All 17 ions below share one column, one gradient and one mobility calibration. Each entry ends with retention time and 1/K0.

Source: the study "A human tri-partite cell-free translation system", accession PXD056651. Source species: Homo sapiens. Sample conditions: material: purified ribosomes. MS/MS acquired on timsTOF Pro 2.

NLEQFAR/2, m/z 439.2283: 33.8 min, 1/K0 0.782
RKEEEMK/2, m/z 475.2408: 0.9 min, 1/K0 0.803
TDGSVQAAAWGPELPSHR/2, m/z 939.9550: 56.5 min, 1/K0 1.165
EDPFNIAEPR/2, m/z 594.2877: 62.0 min, 1/K0 0.914
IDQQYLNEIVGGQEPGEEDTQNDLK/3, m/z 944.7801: 78.7 min, 1/K0 1.003
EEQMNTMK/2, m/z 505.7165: 13.3 min, 1/K0 0.833
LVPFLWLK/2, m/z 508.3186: 104.1 min, 1/K0 0.845
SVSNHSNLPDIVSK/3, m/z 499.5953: 40.1 min, 1/K0 0.756
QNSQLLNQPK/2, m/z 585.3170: 24.0 min, 1/K0 0.900
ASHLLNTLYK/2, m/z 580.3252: 40.9 min, 1/K0 0.911
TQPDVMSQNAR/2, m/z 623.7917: 21.7 min, 1/K0 0.890
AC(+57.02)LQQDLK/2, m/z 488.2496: 24.7 min, 1/K0 0.818
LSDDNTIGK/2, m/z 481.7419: 17.0 min, 1/K0 0.804
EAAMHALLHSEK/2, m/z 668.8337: 25.9 min, 1/K0 0.992
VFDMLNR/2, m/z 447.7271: 55.0 min, 1/K0 0.782
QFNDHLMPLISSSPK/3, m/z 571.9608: 70.0 min, 1/K0 0.877
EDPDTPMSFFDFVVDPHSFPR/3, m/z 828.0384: 104.8 min, 1/K0 1.003